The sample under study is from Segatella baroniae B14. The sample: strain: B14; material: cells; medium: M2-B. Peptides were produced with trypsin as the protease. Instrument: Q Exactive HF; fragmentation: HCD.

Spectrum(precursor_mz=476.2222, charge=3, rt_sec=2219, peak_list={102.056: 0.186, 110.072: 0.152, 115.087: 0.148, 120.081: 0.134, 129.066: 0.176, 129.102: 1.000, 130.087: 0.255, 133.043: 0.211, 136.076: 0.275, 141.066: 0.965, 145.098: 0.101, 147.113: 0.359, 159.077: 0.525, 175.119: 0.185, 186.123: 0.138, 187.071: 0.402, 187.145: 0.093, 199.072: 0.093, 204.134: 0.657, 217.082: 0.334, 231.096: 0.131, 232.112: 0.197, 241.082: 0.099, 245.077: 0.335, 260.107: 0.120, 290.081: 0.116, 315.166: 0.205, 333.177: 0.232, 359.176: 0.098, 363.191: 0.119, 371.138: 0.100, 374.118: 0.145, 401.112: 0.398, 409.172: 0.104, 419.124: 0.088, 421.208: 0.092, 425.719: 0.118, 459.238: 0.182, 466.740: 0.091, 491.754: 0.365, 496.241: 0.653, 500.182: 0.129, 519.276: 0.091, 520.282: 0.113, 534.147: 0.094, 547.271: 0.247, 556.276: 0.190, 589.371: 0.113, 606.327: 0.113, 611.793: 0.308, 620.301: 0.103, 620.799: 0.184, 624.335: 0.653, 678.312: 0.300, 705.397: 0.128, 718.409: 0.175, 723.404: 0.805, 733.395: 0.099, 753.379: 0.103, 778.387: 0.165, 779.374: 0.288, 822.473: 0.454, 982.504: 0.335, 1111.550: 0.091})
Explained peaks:
147.113 → y1
204.134 → y2
333.177 → y3
496.241 → y4
624.335 → y5
723.404 → y6
822.473 → y7
982.504 → y8
491.754 → y8^2
1111.550 → y9
556.276 → y9^2
620.799 → y10^2
678.312 → y11^2
187.071 → b2
129.102 → y1-H2O
130.087 → y1-NH3
186.123 → y2-H2O
315.166 → y3-H2O
606.327 → y5-H2O
705.397 → y6-H2O
547.271 → y9-H2O^2
611.793 → y10-H2O^2
159.077 → a2
217.082 → int DE-CO
232.112 → int C(+57.02)V-CO
245.077 → int DE
260.107 → int C(+57.02)V
290.081 → int EC(+57.02)
359.176 → int C(+57.02)VV
374.118 → int DEE
401.112 → int EEC(+57.02)-H2O
419.124 → int EEC(+57.02)
421.208 → int KYE
534.147 → int DEEC(+57.02)
102.056 → imm(E)
133.043 → imm(C(cam))
136.076 → imm(Y)
Interpretation: ADEEC(+57.02)VVKYEGK (almost certain)
Theoretical neutral mass: 1425.6446 Da; Precursor mass error: +0.1 ppm; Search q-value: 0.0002; Species: Segatella baroniae; Neutral mass: 1425.645 Da